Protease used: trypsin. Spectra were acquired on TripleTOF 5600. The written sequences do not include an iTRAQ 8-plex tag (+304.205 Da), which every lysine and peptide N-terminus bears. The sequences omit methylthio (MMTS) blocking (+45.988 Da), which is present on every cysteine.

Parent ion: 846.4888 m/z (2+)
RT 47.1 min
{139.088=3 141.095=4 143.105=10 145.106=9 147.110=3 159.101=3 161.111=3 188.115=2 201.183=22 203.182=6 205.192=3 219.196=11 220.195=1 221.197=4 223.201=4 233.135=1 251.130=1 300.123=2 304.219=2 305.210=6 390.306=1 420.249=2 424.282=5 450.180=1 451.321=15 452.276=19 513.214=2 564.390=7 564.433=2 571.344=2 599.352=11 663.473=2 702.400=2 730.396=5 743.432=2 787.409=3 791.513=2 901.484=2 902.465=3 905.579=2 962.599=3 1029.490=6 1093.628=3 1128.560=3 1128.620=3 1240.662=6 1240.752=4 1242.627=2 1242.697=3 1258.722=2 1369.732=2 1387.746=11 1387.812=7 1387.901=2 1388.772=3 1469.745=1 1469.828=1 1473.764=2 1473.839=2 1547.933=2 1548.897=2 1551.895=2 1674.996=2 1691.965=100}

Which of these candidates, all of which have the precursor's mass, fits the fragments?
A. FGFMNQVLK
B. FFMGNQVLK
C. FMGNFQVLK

B; FFMGNQVLK. In terms of matched b and y ions, the counts are 6 for A, 10 for B and 4 for C.

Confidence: 99%
Peak labels: 452.276 is b1, 451.321 is y1, 599.352 is b2, 730.396 is b3, 424.282 is a1, 1093.628 is y7, 787.409 is b4, 962.599 is y6, 1128.560 is b7, 571.344 is a2, 702.400 is a3, 663.473 is y3, 905.579 is y5, 450.180 is int FMGN